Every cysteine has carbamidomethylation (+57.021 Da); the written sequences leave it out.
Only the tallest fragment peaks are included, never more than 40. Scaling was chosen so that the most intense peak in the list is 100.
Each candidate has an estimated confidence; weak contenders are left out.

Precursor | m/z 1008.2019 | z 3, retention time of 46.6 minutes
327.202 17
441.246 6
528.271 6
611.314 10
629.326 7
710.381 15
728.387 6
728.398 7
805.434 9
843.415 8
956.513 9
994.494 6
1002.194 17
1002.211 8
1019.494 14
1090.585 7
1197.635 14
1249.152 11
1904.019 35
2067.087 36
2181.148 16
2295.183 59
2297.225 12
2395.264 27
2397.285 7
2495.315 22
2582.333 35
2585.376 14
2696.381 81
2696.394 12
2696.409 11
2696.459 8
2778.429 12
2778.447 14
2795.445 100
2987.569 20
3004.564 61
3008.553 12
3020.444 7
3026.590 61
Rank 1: NIVNSTVDIYPSQVKDVMTISSKENLK
How sure: highly likely, 90%
Chemical formula: C131H220N34O45S | Intensity explained: 61% | Bonds covered: 10 of 26 | Source protein: T9SS C-terminal target domain-containing protein (D1632_17680, A0A3M7L6A9) | Location: 202-228 | Organism: Chryseobacterium nematophagum | Measured neutral mass: 3021.584 Da
Matched peaks: 327.202: b3+ | 441.246: b4+ | 528.271: b5+ | 611.314: b6-H2O+ | 629.326: b6+ | 710.381: b7-H2O+ | 728.398: b7+ | 805.434: y7+ | 843.415: b8+ | 956.513: b9+ | 1002.194: parent-H2O+++ | 1090.585: y19++ | 1197.635: y21++ | 1904.019: y17+ | 2067.087: y18+ | 2295.183: y20+ | 2495.315: y22+ | 2582.333: y23+ | 2696.381: y24+ | 2778.429: y25-NH3+ | 2795.445: y25+

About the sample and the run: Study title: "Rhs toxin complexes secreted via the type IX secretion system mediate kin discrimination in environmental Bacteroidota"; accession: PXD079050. The sample material stems from Chryseobacterium nematophagum. Sample conditions: material: culture supernatant (secreted proteins); genotype: wild type; time: overnight culture; extract: TCA precipitation. Digestion: trypsin. Measurements were performed with timsTOF HT as the instrument.